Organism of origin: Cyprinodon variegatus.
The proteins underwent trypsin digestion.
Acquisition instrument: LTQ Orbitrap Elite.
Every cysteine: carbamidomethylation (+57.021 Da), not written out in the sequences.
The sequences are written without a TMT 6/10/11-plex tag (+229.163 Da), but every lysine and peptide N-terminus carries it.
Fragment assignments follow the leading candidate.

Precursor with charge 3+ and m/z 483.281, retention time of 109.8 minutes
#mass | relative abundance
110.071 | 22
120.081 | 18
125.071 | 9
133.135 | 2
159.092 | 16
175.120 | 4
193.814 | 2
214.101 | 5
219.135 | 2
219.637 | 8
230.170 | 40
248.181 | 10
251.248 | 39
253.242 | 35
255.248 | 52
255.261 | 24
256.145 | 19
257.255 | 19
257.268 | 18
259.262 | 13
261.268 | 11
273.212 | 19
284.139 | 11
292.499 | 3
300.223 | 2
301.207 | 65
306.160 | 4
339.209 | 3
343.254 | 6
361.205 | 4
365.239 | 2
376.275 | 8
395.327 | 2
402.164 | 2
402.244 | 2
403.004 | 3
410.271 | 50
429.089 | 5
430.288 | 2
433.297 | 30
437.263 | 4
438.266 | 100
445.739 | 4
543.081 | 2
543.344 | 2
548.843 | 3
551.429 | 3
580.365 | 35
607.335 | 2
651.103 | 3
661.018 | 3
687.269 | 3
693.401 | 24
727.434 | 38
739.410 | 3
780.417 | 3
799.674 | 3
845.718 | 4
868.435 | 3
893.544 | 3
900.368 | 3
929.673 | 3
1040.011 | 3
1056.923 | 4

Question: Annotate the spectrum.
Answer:
376.28 → y1
433.30 → y2
580.37 → y3
727.43 → y4
301.21 → b1
438.27 → b2
219.64 → b2^2
361.21 → b4^2
273.21 → a1
410.27 → a2
256.15 → internal-PW-CO
284.14 → internal-PW
110.07 → imm H
120.08 → imm F
159.09 → imm W
230.17 → cleaved tag

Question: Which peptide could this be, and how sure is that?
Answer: AHPWFFGK - very high, 99%